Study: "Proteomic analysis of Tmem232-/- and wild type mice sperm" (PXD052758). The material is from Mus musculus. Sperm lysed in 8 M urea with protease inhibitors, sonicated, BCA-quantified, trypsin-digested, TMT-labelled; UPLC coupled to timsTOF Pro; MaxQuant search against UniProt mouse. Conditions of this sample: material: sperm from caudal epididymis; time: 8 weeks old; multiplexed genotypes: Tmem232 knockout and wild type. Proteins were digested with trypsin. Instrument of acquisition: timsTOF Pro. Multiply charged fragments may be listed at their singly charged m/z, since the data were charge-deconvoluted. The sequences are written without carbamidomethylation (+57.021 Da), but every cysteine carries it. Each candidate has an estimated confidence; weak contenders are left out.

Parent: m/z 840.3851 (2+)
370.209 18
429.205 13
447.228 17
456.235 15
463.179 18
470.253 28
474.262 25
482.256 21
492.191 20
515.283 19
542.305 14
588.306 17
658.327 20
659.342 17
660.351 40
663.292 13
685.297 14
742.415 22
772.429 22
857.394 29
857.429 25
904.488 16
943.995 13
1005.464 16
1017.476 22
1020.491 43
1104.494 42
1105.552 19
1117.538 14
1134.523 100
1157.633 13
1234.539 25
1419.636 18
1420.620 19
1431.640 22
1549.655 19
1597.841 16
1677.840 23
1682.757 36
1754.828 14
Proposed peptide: LFGEESCDFLSTFK
Confidence: 0.99
Modified residues: only the fixed ones; Molecular formula: C76H110N16O25S; Precursor mass error: +0.5 ppm; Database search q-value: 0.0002; Order not fixed by the main ion series: L1-F2, G3-E4, F9-L10, S11-K14
Peak identities:
b4-H2O	429.205
b4	447.228
int(FGEE)	463.179
y4	482.256
b6	663.292
y6	742.415
y7	857.429
y8	1017.476
y9	1104.494
y12	1419.636
y13-NH3	1549.655